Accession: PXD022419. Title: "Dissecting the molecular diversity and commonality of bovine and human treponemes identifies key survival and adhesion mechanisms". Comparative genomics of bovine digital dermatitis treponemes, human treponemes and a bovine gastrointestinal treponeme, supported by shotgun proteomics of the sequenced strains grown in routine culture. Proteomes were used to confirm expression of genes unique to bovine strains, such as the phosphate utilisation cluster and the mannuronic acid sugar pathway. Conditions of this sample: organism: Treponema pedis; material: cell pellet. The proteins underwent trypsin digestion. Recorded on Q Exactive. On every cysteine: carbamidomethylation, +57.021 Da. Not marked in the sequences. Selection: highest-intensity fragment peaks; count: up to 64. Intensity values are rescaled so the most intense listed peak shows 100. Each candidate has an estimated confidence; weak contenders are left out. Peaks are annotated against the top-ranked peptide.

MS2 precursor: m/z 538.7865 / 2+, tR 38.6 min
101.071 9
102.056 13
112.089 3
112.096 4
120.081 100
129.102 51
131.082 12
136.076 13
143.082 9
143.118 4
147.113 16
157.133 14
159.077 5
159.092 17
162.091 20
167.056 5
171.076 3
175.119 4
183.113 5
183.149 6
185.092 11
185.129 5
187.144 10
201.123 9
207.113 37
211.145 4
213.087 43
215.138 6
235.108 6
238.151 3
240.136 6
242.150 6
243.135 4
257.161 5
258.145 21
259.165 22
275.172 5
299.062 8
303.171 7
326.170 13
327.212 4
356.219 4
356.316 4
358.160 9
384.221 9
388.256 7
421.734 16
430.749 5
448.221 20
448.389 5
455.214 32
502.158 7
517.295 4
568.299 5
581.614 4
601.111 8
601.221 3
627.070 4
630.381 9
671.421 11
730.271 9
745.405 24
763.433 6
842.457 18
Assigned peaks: imm. F = 120.08 | y1-H2O = 129.10 | a2 = 207.11 | PDIE internal = 455.21 | y6 = 745.41 | y2-NH3 = 258.15 | y7 = 842.46 | y1 = 147.11 | y7²⁺ = 421.73 | imm. E = 102.06 | PDI internal = 326.17 | imm. Q = 101.07 | DIE internal = 358.16 | y5 = 630.38 | y3 = 388.26 | b2 = 235.11 | y2-H2O = 257.16 | y2 = 275.17 | PDIEI internal = 568.30 | IEI internal = 356.22 | y4 = 517.30
Peptide: FSPDIEIQK (prob. 99%)
Calculated monoisotopic mass: 1075.5550 Da; Explained intensity: 53%; Observed mass: 1075.558 Da; Order not fixed by the main ion series: F1-S2